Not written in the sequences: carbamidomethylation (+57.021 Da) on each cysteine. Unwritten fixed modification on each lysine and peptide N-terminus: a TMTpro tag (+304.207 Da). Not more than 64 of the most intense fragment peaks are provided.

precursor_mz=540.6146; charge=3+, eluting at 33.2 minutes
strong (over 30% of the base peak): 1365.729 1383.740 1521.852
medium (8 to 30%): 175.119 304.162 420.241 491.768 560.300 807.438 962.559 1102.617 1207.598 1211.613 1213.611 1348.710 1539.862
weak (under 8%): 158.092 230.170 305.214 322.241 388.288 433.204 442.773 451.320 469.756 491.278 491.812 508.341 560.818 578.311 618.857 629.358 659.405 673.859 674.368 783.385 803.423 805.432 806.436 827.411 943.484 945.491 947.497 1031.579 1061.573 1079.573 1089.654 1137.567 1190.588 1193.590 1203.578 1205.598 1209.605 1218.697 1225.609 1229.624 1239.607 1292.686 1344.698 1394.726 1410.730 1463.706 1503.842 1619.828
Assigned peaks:
175.119: y1
304.162: y2
433.204: y3
962.559: y5
420.241: b1
491.278: b2
158.092: y1-NH3
1031.579: y6-H3PO4
1102.617: y7-H3PO4
560.300: b3-H3PO4
1089.654: b5-H3PO4
1218.697: b6-H3PO4
674.368: b7-H3PO4^2
1619.828: precursor
659.405: internal PKE
305.214: whole tag
Candidate peptides:
* DAS[+79.9663]PKEER 0.99
Modifications: phosphorylation on S3 | Calculated mass: 1618.8213 Da | Mass error: +0.4 ppm | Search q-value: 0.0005 | Protein: Probable ATP-dependent RNA helicase DDX23 (Ddx23, D3Z0M9) | Species: Mus musculus | Order not shown by the fragments: P4-K5

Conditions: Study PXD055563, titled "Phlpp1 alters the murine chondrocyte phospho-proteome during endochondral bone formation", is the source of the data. Sample origin: Mus musculus. Experimental condition: material: chondrocytes; extract: phosphopeptide enriched (Fe-NTA); fraction: 12. The proteins were cleaved with trypsin. Source instrument: Orbitrap Fusion Lumos.